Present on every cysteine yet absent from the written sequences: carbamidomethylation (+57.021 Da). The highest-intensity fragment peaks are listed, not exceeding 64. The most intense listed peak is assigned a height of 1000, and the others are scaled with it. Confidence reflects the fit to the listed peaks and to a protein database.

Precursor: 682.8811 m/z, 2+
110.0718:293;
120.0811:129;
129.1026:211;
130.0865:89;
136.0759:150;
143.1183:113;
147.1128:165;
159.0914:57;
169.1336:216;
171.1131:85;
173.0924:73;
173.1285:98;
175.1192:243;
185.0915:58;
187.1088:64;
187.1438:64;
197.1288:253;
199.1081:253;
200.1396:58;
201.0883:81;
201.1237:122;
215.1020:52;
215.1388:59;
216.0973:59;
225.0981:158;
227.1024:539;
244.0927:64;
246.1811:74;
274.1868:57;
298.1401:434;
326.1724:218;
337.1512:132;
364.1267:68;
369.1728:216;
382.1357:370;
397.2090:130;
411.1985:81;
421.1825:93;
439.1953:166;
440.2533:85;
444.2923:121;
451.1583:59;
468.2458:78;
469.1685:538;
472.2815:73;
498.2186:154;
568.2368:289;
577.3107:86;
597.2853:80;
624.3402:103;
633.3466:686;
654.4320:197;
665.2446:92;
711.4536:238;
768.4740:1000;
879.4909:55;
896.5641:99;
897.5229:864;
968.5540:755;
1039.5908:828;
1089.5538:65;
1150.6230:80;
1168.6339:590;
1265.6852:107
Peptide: VPEAAEGGPIGLVR, confident, 99%
Modified residues: none
Molecular formula: C60H101N17O19
Monoisotopic mass: 1363.7460 Da
Error: +1.2 ppm
Matched intensity: 66%
Protein match: Dihydroxy-acid dehydratase, mitochondrial (ILV3, P39522)
Measured neutral mass: 1363.748 Da
Stretches of unproven order: P9-I10, G11-L12
Fragment matches: 768.4740: y8+, 897.5229: y9+, 1039.5908: y11+, 968.5540: y10+, 633.3466: y13++, 1168.6339: y12+, 227.1024: int. PE, 298.1401: int. PEA, 197.1288: b2+, 199.1081: int. PE-CO, 175.1192: y1+, 711.4536: y7+, 326.1724: b3+, 169.1336: a2+, 654.4320: y6+, 498.2186: int. PEAAE, 397.2090: b4+, 444.2923: y4+, 143.1183: int. IG-CO, 1265.6852: y13+, 624.3402: y13-H2O++, 171.1131: int. IG, 440.2533: y9-H2O++, 201.0883: int. EA, 1150.6230: y12-H2O+, 597.2853: b6+, 468.2458: b5+, 173.0924: int. EA-CO, 244.0927: int. EGG, 274.1868: y2+

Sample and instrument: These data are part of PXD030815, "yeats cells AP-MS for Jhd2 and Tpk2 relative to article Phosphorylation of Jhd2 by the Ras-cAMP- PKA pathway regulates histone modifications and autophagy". This one is from Saccharomyces cerevisiae. The sample: material: affinity-purified protein complexes from cell lysate; medium: YPD rich medium; time: grown to OD600 1.0; extract: anti-FLAG or IgG bead affinity purification, on-bead trypsin digest. Proteins were proteolysed with trypsin. Fragmentation was carried out by HCD, with Q Exactive HF as the instrument.